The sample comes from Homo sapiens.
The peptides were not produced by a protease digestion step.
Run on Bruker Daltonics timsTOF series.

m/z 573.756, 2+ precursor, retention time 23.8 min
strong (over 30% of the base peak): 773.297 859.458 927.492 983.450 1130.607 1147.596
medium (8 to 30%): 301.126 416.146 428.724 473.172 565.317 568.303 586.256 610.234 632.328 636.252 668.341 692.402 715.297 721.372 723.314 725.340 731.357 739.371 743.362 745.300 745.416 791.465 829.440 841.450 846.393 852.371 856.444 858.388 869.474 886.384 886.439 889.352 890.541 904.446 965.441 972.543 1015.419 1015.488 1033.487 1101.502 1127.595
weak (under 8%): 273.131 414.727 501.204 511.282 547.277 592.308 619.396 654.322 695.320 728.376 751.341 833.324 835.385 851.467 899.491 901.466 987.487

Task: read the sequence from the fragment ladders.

The precursor at m/z 573.756, charge 2+, has a neutral mass of 1145.497 Da.

y ions: C-terminus first, starting mass water plus a proton (19.018):
y? 511.282: +492.264 = a stretch of undetermined residues
y? 568.303: +57.021 = G
y? 731.357: +163.054 = Y
y? 846.393: +115.036 = D
y? 983.450: +137.057 = H
MH+ exceeds the last y ion by 163.05, corresponding to Y

b ladder, starting at 1.007 for a proton, read from the N-terminus:
b2 301.126: +300.119 = perhaps H + Y, or N + W (order unknown)
b3 416.146: +115.020 = D
b? 773.297: +357.151 = a stretch of undetermined residues
b? 886.384: +113.087 = L/I
b? 1015.419: +129.035 = E
Remainder from the last b ion to MH+ minus water: 113.08 = L/I

Between the cleavages of b 773.297 and y 511.282, by the precursor mass: 137.07 = H

YHDYGHLEL, calculated mass 1145.514 Da, is the peptide that was matched. Caveat: nothing in these steps tells L from I.

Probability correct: 99%
Ions assigned: 273.131 is a2; 301.126 is b2; 416.146 is b3; 473.172 is HDYG internal; 511.282 is y4; 568.303 is y5; 731.357 is y6; 745.300 is a6; 773.297 is b6; 846.393 is y7; 858.388 is a7; 886.384 is b7; 965.441 is y8-H2O; 983.450 is y8; 1015.419 is b8